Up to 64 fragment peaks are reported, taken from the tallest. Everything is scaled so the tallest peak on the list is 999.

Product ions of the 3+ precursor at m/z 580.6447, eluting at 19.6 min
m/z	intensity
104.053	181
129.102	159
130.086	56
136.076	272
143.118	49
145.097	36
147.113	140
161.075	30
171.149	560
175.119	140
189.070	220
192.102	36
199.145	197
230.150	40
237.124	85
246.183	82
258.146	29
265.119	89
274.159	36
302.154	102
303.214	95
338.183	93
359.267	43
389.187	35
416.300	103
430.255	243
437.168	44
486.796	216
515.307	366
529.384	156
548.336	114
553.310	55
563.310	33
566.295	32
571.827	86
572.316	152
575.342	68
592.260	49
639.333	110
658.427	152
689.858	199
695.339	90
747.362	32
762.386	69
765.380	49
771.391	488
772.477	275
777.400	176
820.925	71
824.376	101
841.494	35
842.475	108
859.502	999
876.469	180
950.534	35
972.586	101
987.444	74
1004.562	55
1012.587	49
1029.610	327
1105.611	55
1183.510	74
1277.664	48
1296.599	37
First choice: VVYTGDTKVSDTDLVK, 99%
Elemental formula: C76H126N18O28
Mass error: +7.7 ppm
Share of listed intensity explained: 37%
Bonds covered: 12 of 15
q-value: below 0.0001
Protein: Rhodopsin-like GPCR superfamily:Beta-lactamase-like (MMP0431, Q6M041)
Taxon: Methanococcus maripaludis
Measured neutral mass: 1738.912 Da
Order not shown by the fragments: G5-D6, S10-D11, T12-D13
Fragment annotation:
| m/z | ion |
|---|---|
| 129.102 | y1-H2O |
| 130.086 | y1-NH3 |
| 136.076 | imm. Y |
| 147.113 | y1 |
| 171.149 | a2 |
| 199.145 | b2 |
| 246.183 | y2 |
| 359.267 | y3 |
| 437.168 | internal YTGD |
| 553.310 | y10^2 |
| 575.342 | y5 |
| 639.333 | y12^2 |
| 689.858 | y13^2 |
| 762.386 | y14-H2O^2 |
| 771.391 | y14^2 |
| 777.400 | y7 |
| 820.925 | y15^2 |
| 876.469 | y8 |
| 1004.562 | y9 |
| 1105.611 | y10 |
| 1277.664 | y12 |
Probable second peptide in the scan: MGISNELIKR (2+, m/z 580.83): y1 175.119, b2 189.070, b3 302.154, y2 303.214, b4 389.187, y3 416.300, y4 529.384, y5 658.427, y7 859.502, y8 972.586, y9 1029.610

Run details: Species listed for the study: Nitratidesulfovibrio vulgaris str. Hildenborough and Methanococcus maripaludis S2. Sample conditions: treatment: monoculture; material: whole cells; medium: CCMA medium, anaerobic, 37 °C; time: stationary phase. Digestion enzyme: trypsin. These are HCD spectra acquired on Orbitrap Exploris 480.